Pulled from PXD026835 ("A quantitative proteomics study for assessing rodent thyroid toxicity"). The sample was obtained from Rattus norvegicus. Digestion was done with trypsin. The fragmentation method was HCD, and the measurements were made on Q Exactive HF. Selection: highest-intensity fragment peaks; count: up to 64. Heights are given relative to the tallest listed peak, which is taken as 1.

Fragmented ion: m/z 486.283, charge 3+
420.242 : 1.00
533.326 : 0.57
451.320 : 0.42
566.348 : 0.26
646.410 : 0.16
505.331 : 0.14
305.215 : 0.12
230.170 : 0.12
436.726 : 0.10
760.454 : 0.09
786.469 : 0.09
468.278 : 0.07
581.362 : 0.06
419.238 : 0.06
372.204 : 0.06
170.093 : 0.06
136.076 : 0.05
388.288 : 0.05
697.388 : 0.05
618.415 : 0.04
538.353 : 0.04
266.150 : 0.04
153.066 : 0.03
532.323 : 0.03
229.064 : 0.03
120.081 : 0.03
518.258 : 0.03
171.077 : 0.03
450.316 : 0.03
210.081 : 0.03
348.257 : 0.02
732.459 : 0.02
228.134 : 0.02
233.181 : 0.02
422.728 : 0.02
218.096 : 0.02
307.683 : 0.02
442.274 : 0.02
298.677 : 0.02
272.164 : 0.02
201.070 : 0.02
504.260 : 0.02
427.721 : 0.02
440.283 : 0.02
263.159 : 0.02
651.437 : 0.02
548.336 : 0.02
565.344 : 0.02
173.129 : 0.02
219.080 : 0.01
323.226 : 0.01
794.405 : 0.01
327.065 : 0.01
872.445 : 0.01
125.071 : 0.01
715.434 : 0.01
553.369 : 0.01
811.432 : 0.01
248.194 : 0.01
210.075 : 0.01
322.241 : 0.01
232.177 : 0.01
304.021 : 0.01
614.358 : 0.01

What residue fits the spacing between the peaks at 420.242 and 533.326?
For a gap of 113.084, the match is leucine or isoleucine (L/I), with residue mass 113.084.

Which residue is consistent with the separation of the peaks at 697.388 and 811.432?
gap=114.044; residue=asparagine (N); residue mass=114.043

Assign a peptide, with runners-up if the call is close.
(tmtpro)-DILNMDK(tmtpro)
Conf.: 99%

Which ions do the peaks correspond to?
228.134 = int LN, 305.215 = intact tag, 420.242 = b1, 451.320 = y1, 505.331 = a2, 533.326 = b2, 548.336 = y2-H2O, 566.348 = y2, 618.415 = a3, 646.410 = b3, 697.388 = y3, 732.459 = a4, 760.454 = b4, 794.405 = y4-NH3, 811.432 = y4

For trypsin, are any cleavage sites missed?
No site was missed.

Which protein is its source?
Carbamoyl-phosphate synthase [ammonia], mitochondrial (Cps1, P07756), residues 883 to 889.